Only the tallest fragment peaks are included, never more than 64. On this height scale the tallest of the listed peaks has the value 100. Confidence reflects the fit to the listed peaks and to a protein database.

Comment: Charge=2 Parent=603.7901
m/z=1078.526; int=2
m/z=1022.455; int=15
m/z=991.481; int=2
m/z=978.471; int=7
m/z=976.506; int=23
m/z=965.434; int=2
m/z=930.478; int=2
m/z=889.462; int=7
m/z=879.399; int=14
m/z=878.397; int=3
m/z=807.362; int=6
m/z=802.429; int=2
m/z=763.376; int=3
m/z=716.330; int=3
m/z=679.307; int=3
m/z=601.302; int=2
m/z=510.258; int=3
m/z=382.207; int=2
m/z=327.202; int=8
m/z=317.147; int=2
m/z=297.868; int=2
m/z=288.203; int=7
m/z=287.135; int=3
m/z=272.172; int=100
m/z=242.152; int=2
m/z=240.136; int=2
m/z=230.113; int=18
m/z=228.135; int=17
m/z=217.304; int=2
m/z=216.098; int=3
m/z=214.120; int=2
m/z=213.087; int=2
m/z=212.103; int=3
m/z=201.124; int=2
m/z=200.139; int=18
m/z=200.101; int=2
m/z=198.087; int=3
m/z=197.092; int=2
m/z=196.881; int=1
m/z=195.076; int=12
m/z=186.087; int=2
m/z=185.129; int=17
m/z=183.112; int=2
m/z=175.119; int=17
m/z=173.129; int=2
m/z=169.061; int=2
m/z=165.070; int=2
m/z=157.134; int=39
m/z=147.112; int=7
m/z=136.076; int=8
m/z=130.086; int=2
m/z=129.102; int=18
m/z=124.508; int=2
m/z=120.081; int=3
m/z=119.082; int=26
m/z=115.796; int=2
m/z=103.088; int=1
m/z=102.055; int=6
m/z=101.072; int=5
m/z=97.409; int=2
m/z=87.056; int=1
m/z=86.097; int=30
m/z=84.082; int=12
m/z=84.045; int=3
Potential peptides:
  ALGSAQYEDPR, probability 99%
Elemental formula: C51H79N15O19; Precursor mass error: -1.7 ppm; Explained intensity: 52%; Cleavages seen: 7 of 10; Neutral mass: 1205.566 Da; Stretches of unproven order: A1-L2, Y7-D9
Identified fragments: 272.172: y2, 157.134: a2, 86.097: Imm-L/I, 175.119: y1, 185.129: b2, 1022.455: y9, 136.076: Imm-Y, 102.055: Imm-E, 807.362: y6, 101.072: Imm-Q, 679.307: y5, 84.045: Imm-E-H2O, 198.087: internal GSA-H2O, 878.397: y7, 216.098: internal GSA, 287.135: internal SAQ, 382.207: b5-H2O, 242.152: b3, 965.434: y8, 200.101: internal AQ, 213.087: internal DP

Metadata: Source species: Homo sapiens. The sample: material: erythroid cells differentiated from umbilical cord blood; fraction: SCX fraction 3; method: label-free, Q Exactive. Proteins were subjected to digestion with trypsin. Dissociation method: HCD.